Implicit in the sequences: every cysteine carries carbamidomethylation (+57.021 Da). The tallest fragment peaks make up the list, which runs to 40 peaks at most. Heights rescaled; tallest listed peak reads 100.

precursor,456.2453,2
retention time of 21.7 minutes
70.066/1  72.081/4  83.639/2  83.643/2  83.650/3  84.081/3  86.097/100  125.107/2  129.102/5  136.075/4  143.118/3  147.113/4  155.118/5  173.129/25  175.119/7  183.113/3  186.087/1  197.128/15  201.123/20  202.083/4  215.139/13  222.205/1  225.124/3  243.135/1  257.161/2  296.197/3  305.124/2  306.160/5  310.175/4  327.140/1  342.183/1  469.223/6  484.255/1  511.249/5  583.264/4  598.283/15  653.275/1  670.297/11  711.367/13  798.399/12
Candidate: LSLSSNYK
Confidence: confident
Alternative assignments: none found
Modifications: none | Formula: C40H66N10O14 | Calculated mass: 910.4760 Da | Mass error: +0.1 ppm | Backbone bonds with an ion: 6 of 7 | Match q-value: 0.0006 | Source protein: Apolipophorin (PSYICH_LOCUS3168, A0A9P0CET2) | Protein's organism: Psylliodes chrysocephalus
Peaks accounted for:
y1 147.113
y2 310.175
y4 511.249
y5 598.283
y6 711.367
y7 798.399
b2 201.123
y1-H2O 129.102
b2-H2O 183.113
b3-H2O 296.197
a2 173.129
int(SN) 202.083
K-NH3 immonium 84.081
L/I immonium 86.097
Y immonium 136.075

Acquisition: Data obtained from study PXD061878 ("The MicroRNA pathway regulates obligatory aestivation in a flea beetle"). The sample comes from Psylliodes chrysocephalus. Sample details: material: whole body, adult females (pool of 4). Proteins were digested with trypsin. The spectra come from Q Exactive, and fragmentation was by HCD.